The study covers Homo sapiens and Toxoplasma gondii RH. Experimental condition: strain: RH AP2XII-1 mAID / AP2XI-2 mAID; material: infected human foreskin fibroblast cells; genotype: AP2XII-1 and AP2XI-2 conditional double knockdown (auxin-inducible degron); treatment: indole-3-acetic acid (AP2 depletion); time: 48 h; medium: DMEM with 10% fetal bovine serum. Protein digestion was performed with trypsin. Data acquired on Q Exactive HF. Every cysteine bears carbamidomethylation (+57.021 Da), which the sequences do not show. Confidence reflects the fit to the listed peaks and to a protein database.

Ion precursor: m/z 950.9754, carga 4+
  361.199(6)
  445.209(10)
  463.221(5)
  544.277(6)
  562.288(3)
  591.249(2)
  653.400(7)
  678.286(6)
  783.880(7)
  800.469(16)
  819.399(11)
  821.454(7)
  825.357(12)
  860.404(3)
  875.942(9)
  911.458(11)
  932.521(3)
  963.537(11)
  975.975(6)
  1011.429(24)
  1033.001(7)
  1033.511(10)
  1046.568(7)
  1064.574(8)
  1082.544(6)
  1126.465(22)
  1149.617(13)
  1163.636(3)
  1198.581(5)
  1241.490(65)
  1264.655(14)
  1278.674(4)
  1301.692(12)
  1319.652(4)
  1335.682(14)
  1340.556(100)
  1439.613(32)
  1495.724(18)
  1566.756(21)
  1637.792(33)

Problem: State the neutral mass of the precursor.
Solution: Multiplying (m/z − 1.00728) by 4 gives a neutral mass of 3799.872 Da.

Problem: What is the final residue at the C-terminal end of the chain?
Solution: It is arginine (R).

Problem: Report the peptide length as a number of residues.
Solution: Number of residues: 35.

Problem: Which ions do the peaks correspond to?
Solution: y7 at 821.454, y10 +AEK at 1149.617, y11 +D at 1264.655, y12 +A at 1335.682, y13 +C at 1495.724, y14 +A at 1566.756, y14^2 at 783.880, y16^2 +LA at 875.942, y17^2 +A at 911.458, y18^2 +E at 975.975, y19^2 +N at 1033.001, b7 at 653.400, b8 +F at 800.469, b9 +Y at 963.537, b10 +T at 1064.574, b11 +V at 1163.636, b12 +D at 1278.674, b15 +ETE at 1637.792, b15^2 at 819.399, b20^2 at 1082.544, y8-NH3 at 932.521, b10-H2O at 1046.568, y19^2+i at 1033.511

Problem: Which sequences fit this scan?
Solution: SGVKPLAFYTVDETEVNEALAACADAEKYEAALVR, probability 0.99

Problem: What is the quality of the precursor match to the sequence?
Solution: We calculate m/z 950.9726, so the error is +2.9 ppm.

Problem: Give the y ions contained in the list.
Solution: y7, y10, y11, y12, y13, y14, y16, y17, y18 and y19.

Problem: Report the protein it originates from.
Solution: Eukaryotic translation initiation factor 2A (TGRH88_034880, A0A7J6K7S0, Toxoplasma gondii), residues 412 to 446.

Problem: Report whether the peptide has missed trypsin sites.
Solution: Cleavage did not occur after K28; the total is 1.